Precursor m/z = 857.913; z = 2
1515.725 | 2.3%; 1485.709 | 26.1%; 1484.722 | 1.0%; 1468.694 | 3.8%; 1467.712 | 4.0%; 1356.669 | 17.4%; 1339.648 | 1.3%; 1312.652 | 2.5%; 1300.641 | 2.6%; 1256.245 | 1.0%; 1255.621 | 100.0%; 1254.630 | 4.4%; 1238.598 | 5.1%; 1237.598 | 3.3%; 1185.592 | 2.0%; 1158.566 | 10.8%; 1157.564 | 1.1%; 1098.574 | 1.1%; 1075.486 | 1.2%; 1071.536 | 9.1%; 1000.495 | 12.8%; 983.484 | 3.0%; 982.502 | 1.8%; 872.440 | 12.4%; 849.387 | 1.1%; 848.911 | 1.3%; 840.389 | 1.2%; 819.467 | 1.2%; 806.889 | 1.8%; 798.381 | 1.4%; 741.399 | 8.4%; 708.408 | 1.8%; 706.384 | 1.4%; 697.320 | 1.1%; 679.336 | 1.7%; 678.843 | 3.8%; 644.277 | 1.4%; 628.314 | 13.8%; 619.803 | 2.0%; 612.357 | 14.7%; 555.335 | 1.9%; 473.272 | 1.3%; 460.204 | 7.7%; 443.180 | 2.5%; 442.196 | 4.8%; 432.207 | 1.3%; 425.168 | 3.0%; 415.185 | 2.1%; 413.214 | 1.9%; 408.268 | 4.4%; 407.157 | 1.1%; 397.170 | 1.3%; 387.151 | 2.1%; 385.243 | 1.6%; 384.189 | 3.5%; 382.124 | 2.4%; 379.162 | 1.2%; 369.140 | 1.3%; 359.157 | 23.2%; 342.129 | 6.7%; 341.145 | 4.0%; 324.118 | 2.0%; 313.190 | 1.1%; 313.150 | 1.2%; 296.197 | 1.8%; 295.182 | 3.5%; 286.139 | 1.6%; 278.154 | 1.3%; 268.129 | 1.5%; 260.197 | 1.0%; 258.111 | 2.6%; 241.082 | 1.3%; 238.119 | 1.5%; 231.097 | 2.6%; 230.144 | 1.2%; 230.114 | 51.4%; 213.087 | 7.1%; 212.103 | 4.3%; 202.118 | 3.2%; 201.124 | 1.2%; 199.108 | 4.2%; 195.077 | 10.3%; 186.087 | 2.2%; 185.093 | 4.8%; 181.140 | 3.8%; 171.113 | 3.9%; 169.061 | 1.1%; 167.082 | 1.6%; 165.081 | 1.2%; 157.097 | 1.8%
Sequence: TQETPSAQMEGFLNR[Label:13C(6)]
Certainty: 99%
PTMs: a heavy SILAC label on R15
Monoisotopic mass: 1713.8088 Da
Matched intensity: 83%
Observed mass: 1713.811 Da
Order taken from the database: T1-Q2
Peak identities: y1+ = 181.140, y2+ = 295.182, y3+ = 408.268, y4+ = 555.335, y5+ = 612.357, y6+ = 741.399, y7+ = 872.440, y8+ = 1000.495, y9+ = 1071.536, y10+ = 1158.566, y11+ = 1255.621, y11++ = 628.314, y12+ = 1356.669, y12++ = 678.843, y13+ = 1485.709, b2+ = 230.114, b3+ = 359.157, b4+ = 460.204, y2-NH3+ = 278.154, y11-NH3+ = 1238.598, y11-NH3++ = 619.803, y12-NH3+ = 1339.648, y13-H2O+ = 1467.712, y13-NH3+ = 1468.694, y14-H2O++ = 798.381, b2-H2O+ = 212.103, b2-NH3+ = 213.087, b3-H2O+ = 341.145, b3-NH3+ = 342.129, b4-H2O+ = 442.196, b4-NH3+ = 443.180, b7-H2O+ = 697.320, a2+ = 202.118, a4+ = 432.207, precursor-H2O++ = 848.911, internal-PS-CO = 157.097, internal-PS-H2O = 167.082, internal-TP-CO = 171.113, internal-PS = 185.093, internal-TP = 199.108, internal-ET = 231.097, internal-QE = 258.111, internal-TPS-H2O = 268.129, internal-TPS = 286.139, internal-PSAQ = 384.189, internal-ETPS = 415.185

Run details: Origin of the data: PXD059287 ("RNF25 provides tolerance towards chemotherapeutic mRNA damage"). Source organism: Homo sapiens. Experimental condition: strain: HAP1; material: cells; dose: 5 µM; time: 4 hours; extract: diGly (ubiquitin remnant) peptide enrichment. Proteins were cut into peptides with trypsin. How were the spectra acquired? On Q Exactive Plus, using HCD.